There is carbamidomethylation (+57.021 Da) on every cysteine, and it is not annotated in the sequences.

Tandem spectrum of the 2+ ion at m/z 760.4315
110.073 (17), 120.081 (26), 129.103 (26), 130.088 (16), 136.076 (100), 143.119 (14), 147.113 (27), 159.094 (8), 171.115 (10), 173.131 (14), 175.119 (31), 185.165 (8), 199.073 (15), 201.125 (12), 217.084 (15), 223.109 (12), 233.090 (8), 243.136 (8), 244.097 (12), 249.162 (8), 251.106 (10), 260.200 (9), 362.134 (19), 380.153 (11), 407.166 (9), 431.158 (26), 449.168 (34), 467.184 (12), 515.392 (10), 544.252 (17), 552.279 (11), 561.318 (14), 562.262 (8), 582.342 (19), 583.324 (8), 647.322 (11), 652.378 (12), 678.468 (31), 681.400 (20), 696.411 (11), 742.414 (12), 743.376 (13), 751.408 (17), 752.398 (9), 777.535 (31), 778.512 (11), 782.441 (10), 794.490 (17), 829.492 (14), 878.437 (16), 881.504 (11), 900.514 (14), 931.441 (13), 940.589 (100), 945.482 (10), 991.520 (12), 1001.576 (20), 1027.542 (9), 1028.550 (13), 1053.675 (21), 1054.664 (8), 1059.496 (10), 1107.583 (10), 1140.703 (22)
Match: ESYSIYVYK[Dimethyl]VLK 90%
Mods: dimethylation on K9 | Formula: C74H114N14O20 | Calculated monoisotopic mass: 1518.8334 Da | Explained intensity: 49% | Precursor neutral mass: 1518.848 Da | Order taken from the database: E1-S2, V7-Y8, K9-V10
Marked peaks:
940.589  y7
136.076  immonium Y
449.168  b4-H2O
777.535  y6
147.113  y1
129.103  y1-H2O
1140.703  y9
1053.675  y8
362.134  b3-H2O
751.408  parent-H2O(2+)
130.088  y1-NH3
217.084  b2
199.073  b2-H2O
173.131  internal-SI-CO
467.184  b4
201.125  internal-SI
652.378  y10(2+)
223.109  internal-SY-CO
380.153  b3
515.392  y4
251.106  internal-SY
260.200  y2

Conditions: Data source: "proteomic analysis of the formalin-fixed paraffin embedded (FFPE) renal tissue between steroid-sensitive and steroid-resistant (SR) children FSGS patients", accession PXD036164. The analysed material came from Homo sapiens. Protein digestion was performed with trypsin. Recorded with HCD fragmentation (instrument: Q Exactive HF).